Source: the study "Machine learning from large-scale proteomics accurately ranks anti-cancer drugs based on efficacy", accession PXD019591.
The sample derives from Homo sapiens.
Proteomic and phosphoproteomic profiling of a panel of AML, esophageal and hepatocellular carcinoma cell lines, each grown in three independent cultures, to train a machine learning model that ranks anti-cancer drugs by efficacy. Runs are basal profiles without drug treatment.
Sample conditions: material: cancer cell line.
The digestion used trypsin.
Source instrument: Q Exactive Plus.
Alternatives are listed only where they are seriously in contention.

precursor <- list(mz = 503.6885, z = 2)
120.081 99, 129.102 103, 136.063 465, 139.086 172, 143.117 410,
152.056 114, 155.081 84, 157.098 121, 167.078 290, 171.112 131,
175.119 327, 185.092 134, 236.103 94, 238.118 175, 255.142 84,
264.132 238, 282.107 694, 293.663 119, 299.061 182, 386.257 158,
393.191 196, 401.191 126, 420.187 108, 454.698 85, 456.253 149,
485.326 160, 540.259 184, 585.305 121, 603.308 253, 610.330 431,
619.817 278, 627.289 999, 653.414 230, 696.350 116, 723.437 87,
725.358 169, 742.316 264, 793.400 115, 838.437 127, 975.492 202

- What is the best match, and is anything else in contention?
  - S[+79.9663]PDSFSMR, very high, 99%

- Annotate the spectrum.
  120.081 -> imm F, 167.078 -> b2-H3PO4, 175.119 -> y1, 282.107 -> b3-H3PO4, 393.191 -> y3, 420.187 -> y7++, 454.698 -> p-H3PO4++, 540.259 -> y4, 627.289 -> y5, 742.316 -> y6

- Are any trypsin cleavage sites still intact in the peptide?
  Missed sites: 0.

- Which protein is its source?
  X-linked retinitis pigmentosa GTPase regulator (RPGR, Q92834), residues 418 to 425.

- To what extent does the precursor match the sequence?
  The calculated value is m/z 503.6886, and the resulting error is -0.2 ppm.